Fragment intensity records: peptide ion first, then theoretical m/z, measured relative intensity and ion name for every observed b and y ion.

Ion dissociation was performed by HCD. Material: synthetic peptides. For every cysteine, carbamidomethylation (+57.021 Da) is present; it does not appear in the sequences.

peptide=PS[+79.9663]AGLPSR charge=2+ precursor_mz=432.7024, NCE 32
	[175.119,360] [y1]
	[262.151,40] [y2]
	[265.058,190] [b2]
	[359.204,1000] [y3]
	[393.117,60] [b4]
	[472.288,100] [y4]
	[529.309,520] [y5]
	[600.346,680] [y6]
	[767.345,150] [y7]

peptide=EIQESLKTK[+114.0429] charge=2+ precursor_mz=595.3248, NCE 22
	[243.134,220] [b2]
	[261.156,180] [y1]
	[362.203,430] [y2]
	[371.193,250] [b3]
	[465.251,460] [b8++]
	[474.261,1000] [y7++]
	[490.298,470] [y3]
	[500.235,170] [b4]
	[530.803,60] [y8++]
	[587.267,100] [b5]
	[603.382,450] [y4]
	[690.414,710] [y5]
	[700.351,70] [b6]
	[819.457,870] [y6]
	[828.446,70] [b7]
	[947.516,540] [y7]

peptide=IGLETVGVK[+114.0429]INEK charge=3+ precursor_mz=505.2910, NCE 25
	[147.113,30] [y1]
	[171.113,160] [b2]
	[276.155,20] [y2]
	[284.197,30] [b3]
	[373.214,100] [y5++]
	[390.198,120] [y3]
	[413.239,30] [b4]
	[422.748,70] [y6++]
	[451.259,170] [y7++]
	[500.793,70] [y8++]
	[503.282,200] [y4]
	[506.295,10] [b9++]
	[514.287,50] [b5]
	[551.317,140] [y9++]
	[613.356,20] [b6]
	[615.838,190] [y10++]
	[670.377,60] [b7]
	[672.380,290] [y11++]
	[700.891,1000] [y12++]
	[745.420,260] [y5]
	[769.445,20] [b8]
	[844.489,70] [y6]
	[901.510,430] [y7]
	[1000.579,70] [y8]
	[1011.583,20] [b9]
	[1101.626,70] [y9]
	[1230.669,10] [y10]

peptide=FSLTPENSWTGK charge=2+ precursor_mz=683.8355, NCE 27
	[204.134,30] [y2]
	[235.108,110] [b2]
	[305.182,30] [y3]
	[348.192,60] [b3]
	[449.239,200] [b4]
	[459.719,210] [y8++]
	[491.261,20] [y4]
	[510.243,80] [y9++]
	[566.785,10] [y10++]
	[578.293,20] [y5]
	[675.335,70] [b6]
	[692.336,30] [y6]
	[821.379,20] [y7]
	[918.432,1000] [y8]
	[1019.479,240] [y9]
	[1132.563,80] [y10]
	[1219.595,40] [y11]

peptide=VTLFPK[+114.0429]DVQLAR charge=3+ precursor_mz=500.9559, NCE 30
	[175.119,20] [y1]
	[201.123,90] [b2]
	[246.156,20] [y2]
	[314.207,10] [b3]
	[359.240,60] [y3]
	[472.270,20] [y7++]
	[487.299,80] [y4]
	[520.796,1000] [y8++]
	[586.367,50] [y5]
	[594.330,320] [y9++]
	[650.872,10] [y10++]
	[701.394,100] [y6]
	[943.532,30] [y7]
	[1040.585,150] [y8]
	[1187.653,10] [y9]

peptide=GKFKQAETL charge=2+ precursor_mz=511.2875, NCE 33
	[132.102,480] [y1]
	[186.124,680] [b2]
	[231.147,50] [b4++]
	[233.150,1000] [y2]
	[330.695,50] [b6++]
	[333.192,250] [b3]
	[395.216,140] [b7++]
	[445.740,290] [b8++]
	[461.287,120] [b4]
	[482.777,30] [y8++]
	[561.288,40] [y5]
	[589.346,150] [b5]
	[660.383,190] [b6]
	[689.383,250] [y6]
	[789.425,580] [b7]
	[836.451,540] [y7]
	[890.473,330] [b8]